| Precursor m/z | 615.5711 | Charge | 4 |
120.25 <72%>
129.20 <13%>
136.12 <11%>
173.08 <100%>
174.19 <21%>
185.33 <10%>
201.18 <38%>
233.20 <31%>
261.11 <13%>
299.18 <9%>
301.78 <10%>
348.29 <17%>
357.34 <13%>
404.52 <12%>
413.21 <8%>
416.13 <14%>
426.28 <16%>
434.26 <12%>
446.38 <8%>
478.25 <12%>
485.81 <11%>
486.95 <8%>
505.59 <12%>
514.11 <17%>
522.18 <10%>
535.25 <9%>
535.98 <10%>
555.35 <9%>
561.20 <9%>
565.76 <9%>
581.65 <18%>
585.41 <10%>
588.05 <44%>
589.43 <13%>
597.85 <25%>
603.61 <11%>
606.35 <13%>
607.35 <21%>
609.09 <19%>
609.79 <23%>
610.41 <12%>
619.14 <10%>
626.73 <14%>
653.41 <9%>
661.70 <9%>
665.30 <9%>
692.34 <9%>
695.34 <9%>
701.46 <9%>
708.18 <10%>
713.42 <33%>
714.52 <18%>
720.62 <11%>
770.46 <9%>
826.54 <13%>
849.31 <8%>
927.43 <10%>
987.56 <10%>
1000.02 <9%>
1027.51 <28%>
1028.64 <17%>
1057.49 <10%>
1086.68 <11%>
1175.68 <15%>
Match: TVFLFSKDFTVFGGSLSEAHAAK (prob. 99%)
Calculated monoisotopic mass: 2458.2533 Da
Matched intensity: 43%
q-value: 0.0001
Order not shown by the fragments: T1-V2, F5-V11, G14-S15, S17-A19, H20-K23
Peak annotations: a2 = 173.08; F immonium = 120.25; y12++ = 588.05; b2 = 201.18; y7 = 713.42; y11 = 1027.51; y7 isotope = 714.52; b3 = 348.29; y11 isotope = 1028.64; y4 = 426.28; y1-H2O = 129.20; y7++ = 357.34; y8 = 826.54; y10++ = 485.81; y19++ = 1000.02; b6 or y7-H2O = 695.34

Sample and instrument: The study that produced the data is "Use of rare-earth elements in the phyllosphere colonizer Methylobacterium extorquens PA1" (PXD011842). The sample material stems from Methylorubrum extorquens PA1. Experimental condition: strain: PA1; material: bacterial cells; setting: in planta (Arabidopsis thaliana phyllosphere). Proteolysis was carried out with trypsin. Measured on Orbitrap Fusion (HCD). Low-resolution MS/MS; allow 0.5 m/z on fragment masses.